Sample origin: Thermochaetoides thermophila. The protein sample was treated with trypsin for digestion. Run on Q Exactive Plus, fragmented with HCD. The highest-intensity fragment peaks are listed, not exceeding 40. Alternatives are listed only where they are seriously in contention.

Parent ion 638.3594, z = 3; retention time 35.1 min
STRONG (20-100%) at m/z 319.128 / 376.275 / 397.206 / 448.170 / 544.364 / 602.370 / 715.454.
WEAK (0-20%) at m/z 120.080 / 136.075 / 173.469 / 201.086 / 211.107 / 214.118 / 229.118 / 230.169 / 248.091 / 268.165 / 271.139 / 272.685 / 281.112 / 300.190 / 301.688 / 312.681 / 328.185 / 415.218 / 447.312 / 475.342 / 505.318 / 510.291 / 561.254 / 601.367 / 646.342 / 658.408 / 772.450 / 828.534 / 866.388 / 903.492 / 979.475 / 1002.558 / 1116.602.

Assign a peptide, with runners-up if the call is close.
(ac)-SVVSLLGVNVMNNPAK(tmt)
Confidence in the match: 0.99

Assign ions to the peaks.
| m/z | ion |
|---|---|
| 211.11 | b2-H2O |
| 229.12 | b2 |
| 230.17 | tag ion |
| 271.14 | int GVN |
| 272.69 | y3^2 |
| 300.19 | a3 |
| 328.19 | b3 |
| 376.28 | y1 |
| 397.21 | b4-H2O |
| 415.22 | b4 |
| 447.31 | y2 |
| 510.29 | b5-H2O |
| 544.36 | y3 |
| 658.41 | y4 |
| 772.45 | y5 |
| 903.49 | y6 |
| 1002.56 | y7 |
| 1116.60 | y8 |

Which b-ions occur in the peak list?
b2, b3 and b4.

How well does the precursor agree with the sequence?
Expected m/z 638.3624; deviation -4.8 ppm.

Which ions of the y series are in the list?
y1, y2, y3, y4, y5, y6, y7 and y8.

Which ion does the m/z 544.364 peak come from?
The identity of the m/z 544.364 peak is y3: the last 3 residues (PAK), charge 1+.